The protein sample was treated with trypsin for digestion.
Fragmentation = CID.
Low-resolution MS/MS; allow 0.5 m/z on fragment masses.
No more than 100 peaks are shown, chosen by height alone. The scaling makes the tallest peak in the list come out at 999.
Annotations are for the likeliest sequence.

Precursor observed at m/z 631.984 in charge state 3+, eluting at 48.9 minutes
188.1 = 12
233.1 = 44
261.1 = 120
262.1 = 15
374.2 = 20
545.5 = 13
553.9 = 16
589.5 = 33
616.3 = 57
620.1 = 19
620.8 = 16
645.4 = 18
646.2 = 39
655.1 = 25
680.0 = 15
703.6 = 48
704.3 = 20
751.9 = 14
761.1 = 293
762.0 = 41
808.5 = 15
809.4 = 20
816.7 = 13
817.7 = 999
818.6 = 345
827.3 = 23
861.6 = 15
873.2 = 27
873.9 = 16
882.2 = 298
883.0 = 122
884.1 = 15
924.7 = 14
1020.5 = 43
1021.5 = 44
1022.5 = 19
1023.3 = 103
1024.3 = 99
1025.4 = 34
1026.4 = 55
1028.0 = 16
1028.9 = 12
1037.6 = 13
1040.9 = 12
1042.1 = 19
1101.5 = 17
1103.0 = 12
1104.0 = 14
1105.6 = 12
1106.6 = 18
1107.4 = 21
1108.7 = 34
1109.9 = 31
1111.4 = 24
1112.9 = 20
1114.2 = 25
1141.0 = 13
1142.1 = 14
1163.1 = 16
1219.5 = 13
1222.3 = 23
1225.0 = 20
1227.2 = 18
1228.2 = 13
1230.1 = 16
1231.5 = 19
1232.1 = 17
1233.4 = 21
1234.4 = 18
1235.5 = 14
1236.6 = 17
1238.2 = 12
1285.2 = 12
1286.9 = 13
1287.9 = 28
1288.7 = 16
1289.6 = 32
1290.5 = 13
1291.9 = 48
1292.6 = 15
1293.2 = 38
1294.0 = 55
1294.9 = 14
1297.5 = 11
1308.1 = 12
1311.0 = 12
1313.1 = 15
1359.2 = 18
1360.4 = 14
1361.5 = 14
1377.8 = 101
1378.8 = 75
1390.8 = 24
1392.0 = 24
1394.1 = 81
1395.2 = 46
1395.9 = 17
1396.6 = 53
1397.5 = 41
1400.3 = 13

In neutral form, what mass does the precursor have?
(m/z − 1.00728) × 3 = 1892.930 Da.

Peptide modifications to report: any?
Yes, the peptide carries a heavy SILAC label on K15 and a heavy SILAC label on K17.

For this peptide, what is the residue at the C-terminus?
It is lysine (K).

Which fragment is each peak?
a2 = 233.1 | b2 = 261.1 | b3 = 374.2 | y11++ = 589.5 | b11-H2O++ = 616.3 | y12++ = 646.2 | y13++ = 703.6 | y14++ = 761.1 | y15++ = 817.7 | y16++ = 882.2

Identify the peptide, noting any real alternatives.
MEIDDLASNMETVSK(+6.02)AK(+6.02)
Estimated confidence: very high, 99%